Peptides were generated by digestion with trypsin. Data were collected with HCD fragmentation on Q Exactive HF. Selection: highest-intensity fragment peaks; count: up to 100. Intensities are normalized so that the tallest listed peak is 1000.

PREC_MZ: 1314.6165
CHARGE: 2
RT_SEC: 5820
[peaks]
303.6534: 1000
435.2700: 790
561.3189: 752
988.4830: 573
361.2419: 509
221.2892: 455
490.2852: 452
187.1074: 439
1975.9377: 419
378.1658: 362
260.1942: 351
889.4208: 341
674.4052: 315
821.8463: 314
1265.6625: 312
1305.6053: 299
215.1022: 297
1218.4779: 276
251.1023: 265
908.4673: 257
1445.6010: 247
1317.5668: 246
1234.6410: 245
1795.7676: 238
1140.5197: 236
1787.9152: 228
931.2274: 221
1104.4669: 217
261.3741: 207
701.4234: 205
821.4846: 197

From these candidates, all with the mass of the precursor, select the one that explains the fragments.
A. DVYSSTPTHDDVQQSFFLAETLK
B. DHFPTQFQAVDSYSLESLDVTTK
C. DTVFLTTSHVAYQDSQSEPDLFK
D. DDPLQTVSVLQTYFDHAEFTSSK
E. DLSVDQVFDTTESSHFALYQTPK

Candidate A, DVYSSTPTHDDVQQSFFLAETLK. Tally of matched b and y ions: 13 for A, 1 for B, 0 for C, 0 for D and 0 for E.

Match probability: 0.90
Peak labels: {"260.1942": "y2", "361.2419": "y3", "490.2852": "y4", "561.3189": "y5", "674.4052": "y6", "821.4846": "y7", "889.4208": "y15²⁺", "1975.9377": "y17", "988.4830": "y17²⁺", "215.1022": "b2", "378.1658": "b3", "1218.4779": "b11", "1317.5668": "b12", "1445.6010": "b13", "821.8463": "b15-H2O²⁺", "187.1074": "a2", "1305.6053": "precursor-H2O²⁺", "251.1023": "int. YS"}